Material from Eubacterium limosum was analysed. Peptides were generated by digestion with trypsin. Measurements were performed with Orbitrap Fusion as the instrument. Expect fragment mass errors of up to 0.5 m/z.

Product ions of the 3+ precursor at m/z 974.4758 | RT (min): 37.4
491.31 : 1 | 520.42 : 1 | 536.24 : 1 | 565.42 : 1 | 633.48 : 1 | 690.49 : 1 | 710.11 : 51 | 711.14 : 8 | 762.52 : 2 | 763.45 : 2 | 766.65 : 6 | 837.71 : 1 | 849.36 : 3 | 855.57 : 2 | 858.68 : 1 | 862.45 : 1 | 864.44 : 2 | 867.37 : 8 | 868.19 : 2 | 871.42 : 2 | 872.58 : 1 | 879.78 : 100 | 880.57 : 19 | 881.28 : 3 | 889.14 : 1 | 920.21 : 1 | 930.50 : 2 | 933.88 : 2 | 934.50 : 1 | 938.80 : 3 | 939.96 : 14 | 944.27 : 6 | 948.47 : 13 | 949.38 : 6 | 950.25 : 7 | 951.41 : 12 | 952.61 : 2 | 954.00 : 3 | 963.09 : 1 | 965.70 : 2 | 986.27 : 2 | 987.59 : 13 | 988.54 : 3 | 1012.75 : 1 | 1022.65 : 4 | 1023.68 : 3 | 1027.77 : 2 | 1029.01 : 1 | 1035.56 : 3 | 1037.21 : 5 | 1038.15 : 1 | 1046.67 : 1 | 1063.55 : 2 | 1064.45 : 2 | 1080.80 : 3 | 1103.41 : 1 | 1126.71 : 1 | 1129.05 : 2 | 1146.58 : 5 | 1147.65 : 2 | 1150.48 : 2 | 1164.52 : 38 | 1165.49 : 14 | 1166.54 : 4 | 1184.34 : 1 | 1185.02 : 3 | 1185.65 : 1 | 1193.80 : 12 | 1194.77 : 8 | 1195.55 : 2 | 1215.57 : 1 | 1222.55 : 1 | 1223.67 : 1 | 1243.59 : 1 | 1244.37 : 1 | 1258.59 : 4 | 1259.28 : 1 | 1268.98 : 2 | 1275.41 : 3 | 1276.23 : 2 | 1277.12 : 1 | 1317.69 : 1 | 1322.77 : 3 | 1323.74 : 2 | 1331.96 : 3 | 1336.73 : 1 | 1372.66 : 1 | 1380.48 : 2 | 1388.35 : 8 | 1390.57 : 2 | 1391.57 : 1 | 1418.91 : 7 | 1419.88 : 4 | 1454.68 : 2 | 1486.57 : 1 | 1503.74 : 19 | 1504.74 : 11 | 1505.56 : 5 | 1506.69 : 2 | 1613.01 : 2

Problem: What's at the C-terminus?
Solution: It is lysine (K).

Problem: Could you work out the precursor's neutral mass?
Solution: 2920.406 Da, where the mass equals 3 times (m/z − 1.00728).

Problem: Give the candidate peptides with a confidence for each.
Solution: GEGYEPESVSEPELPGNQAGGFGLFIIK, 99%

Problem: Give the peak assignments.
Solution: 710.11 = y14^2 | 766.65 = y15^2 | 849.36 = b8 | 879.78 = y17^2 | 944.27 = y18^2 | 948.47 = b9 | 949.38 = b9 13C | 987.59 = y19^2 | 1022.65 = y10 | 1023.68 = y10 13C | 1035.56 = b10 | 1037.21 = y20^2 | 1080.80 = y21^2 | 1146.58 = b11-18 | 1147.65 = b11-18 13C | 1164.52 = b11 | 1165.49 = b11 13C | 1193.80 = y23^2 | 1322.77 = b26-18^2 | 1388.35 = b27^2 | 1418.91 = y14 | 1419.88 = y14 13C | 1503.74 = b14 | 1504.74 = b14 13C

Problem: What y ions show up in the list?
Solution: y10, y14, y15, y17, y18, y19, y20, y21 and y23.

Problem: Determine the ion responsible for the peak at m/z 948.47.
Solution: m/z 948.47 is labelled b9, which refers to the first 9 residues (GEGYEPESV), charge 1+.

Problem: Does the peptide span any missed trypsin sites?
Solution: No.